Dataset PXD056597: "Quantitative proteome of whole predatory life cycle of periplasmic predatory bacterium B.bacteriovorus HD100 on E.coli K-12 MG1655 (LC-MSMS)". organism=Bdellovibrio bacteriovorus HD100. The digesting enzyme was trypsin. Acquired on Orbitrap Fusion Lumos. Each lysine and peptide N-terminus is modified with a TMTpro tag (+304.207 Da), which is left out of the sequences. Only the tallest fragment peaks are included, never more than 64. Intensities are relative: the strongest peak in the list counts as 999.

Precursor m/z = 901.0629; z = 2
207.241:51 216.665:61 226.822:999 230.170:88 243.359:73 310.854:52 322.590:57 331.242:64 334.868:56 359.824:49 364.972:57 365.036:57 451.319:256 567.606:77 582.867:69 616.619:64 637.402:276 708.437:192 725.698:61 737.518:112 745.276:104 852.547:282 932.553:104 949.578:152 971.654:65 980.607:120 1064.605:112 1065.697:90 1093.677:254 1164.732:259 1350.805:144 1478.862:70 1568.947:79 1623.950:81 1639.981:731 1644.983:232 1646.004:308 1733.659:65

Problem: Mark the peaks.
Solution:
b2 852.55
y2 637.40
b5 1164.73
y1 451.32
b4 1093.68
y3 708.44
y5 949.58
b6 1350.81
b3 980.61
y6 1064.61
b1 737.52
y5-NH3 932.55
a4 1065.70
b5²⁺ 582.87

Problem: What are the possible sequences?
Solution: KDQLAWK
Probability: 99%

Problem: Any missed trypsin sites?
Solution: 1; cleavage was missed after K1.

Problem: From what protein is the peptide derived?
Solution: 2-methylcitrate dehydratase (Bd2500, Q6MKA6), residues 18 to 24.

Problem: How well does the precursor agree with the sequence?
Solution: Computed m/z 901.0612, giving +1.8 ppm error.